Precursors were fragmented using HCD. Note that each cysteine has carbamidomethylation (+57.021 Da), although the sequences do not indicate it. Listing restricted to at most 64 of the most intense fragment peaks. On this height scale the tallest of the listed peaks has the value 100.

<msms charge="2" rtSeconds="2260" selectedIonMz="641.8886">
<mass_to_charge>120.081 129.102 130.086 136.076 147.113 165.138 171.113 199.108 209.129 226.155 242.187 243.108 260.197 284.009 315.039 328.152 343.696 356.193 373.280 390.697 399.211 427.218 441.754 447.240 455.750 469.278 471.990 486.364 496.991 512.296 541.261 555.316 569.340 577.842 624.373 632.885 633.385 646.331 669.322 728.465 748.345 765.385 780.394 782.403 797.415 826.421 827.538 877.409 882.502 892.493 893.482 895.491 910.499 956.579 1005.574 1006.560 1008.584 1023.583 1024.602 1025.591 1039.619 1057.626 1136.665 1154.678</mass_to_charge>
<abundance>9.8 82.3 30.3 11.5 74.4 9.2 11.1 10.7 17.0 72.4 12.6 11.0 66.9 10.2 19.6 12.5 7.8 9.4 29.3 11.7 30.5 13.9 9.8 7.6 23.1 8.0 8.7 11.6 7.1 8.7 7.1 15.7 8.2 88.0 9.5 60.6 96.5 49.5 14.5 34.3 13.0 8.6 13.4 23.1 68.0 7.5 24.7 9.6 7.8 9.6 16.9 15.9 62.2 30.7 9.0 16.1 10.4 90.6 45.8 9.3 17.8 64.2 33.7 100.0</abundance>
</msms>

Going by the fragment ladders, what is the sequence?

The precursor's neutral mass is 1281.763 Da, given m/z 641.8886 and charge 2+.

y ions in order from the C-terminus, measured from water plus a proton (19.018):
y1 147.113: +128.095 = K
y2 260.197: +113.084 = L/I
y3 373.280: +113.083 = L/I
y4 486.364: +113.084 = L/I
y6 728.465: +242.101 = a gap that could be N + Q
y7 827.538: +99.073 = V
y8 956.579: +129.041 = E
y9 1057.626: +101.047 = T
y10 1154.678: +97.052 = P
Delta mass, final y ion to intact peptide (MH+): 128.09 = K

b series (read from the N-terminus; start 1.007, a proton):
b2 226.155: +225.148 = a gap that could be K + P
b 555.316: +329.161 = a stretch of undetermined residues
b 797.415: +242.099 = a gap that could be N + Q
b 910.499: +113.084 = L/I
b 1023.583: +113.084 = L/I
b 1136.665: +113.082 = L/I
Interval from the last b ion to the full peptide (MH+ less H2O): 128.09 = K

Putting the steps together: KPTEV<242.099>LLLK. This is not a full sequence. Leu and Ile weigh the same, so both are written L.

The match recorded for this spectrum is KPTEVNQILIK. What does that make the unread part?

- NQ: calculated 242.102, observed 242.099
Its calculated mass is 1281.766 Da, and the precursor gives 1281.763.

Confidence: 99%
Assigned peaks: 1154.68 y10, 1023.58 b9, 577.84 y10^2, 129.10 y1-H2O, 147.11 y1, 226.16 b2, 797.42 b7, 260.20 y2, 1057.63 y9, 910.50 b8, 632.89 prec-H2O^2, 728.47 y6, 1136.67 b10, 956.58 y8, 399.21 b7^2, 130.09 y1-NH3, 373.28 y3, 827.54 y7, 455.75 b8^2, 1039.62 y9-H2O, 209.13 b2-NH3, 1006.56 b9-NH3, 555.32 b5, 669.32 PTEVNQ internal, 427.22 PTEV internal, 780.39 b7-NH3, 242.19 y2-H2O, 328.15 PTE internal, 390.70 b7-NH3^2, 486.36 y4, 171.11 PT-CO internal, 243.11 NQ internal, 199.11 PT internal, 892.49 b8-H2O, 356.19 NQI internal, 1005.57 b9-H2O, 512.30 b9^2, 469.28 NQIL internal, 882.50 a8, 447.24 b8-NH3^2, 541.26 PTEVN internal